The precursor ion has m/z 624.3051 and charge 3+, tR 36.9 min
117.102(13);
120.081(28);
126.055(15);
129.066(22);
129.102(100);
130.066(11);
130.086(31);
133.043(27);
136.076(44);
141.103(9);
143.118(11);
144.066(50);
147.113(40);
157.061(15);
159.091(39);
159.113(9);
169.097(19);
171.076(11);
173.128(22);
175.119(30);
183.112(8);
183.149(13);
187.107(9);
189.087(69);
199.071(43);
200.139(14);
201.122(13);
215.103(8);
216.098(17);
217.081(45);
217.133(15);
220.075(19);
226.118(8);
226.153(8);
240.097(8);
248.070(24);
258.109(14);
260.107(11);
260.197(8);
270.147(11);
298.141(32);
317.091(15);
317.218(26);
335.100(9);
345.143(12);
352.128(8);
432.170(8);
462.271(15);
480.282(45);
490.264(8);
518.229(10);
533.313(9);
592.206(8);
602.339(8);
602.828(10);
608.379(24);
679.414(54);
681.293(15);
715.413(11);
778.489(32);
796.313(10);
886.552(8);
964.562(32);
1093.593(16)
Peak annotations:
ion	m/z
y1 +K	147.113
y2 +L	260.197
y3 +G	317.218
y3 2+	159.113
y4 +Y	480.282
y5 +K	608.379
y6 +A	679.414
y7 +V	778.489
y8 +W	964.562
b2 +DT	217.081
y1-H2O	129.102
y1-NH3	130.086
y4-H2O	462.271
y10-NH3 2+	602.828
b2-H2O	199.071
b3-H2O	298.141
a2	189.087
internal TV-CO	173.128
internal TV-H2O	183.112
internal AK	200.139
internal TV	201.122
internal SQ	216.098
internal C[Carbamidomethyl]S-CO	220.075
internal QE-H2O	240.097
internal C[Carbamidomethyl]S	248.070
internal QE	258.109
internal VC[Carbamidomethyl]	260.107
internal C[Carbamidomethyl]SS-H2O	317.091
internal C[Carbamidomethyl]SS	335.100
internal SQE	345.143
internal SSQE	432.170
immonium C(cam)	133.043
immonium Y	136.076
immonium W	159.091
Proposed sequence: DTVC[Carbamidomethyl]SSQEWVAKYGLK
Posterior probability: 0.99
Other contenders: none
PTMs: carbamidomethylation on C4
Theoretical neutral mass: 1869.8931 Da
Matched intensity: 69%
Cleavages seen: 9 of 15
Residues the ladder does not order: D1-T2, V3-E8

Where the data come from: Experimental condition: run type: standard. How were the ions fragmented? By HCD. The sample consists of synthetic peptides.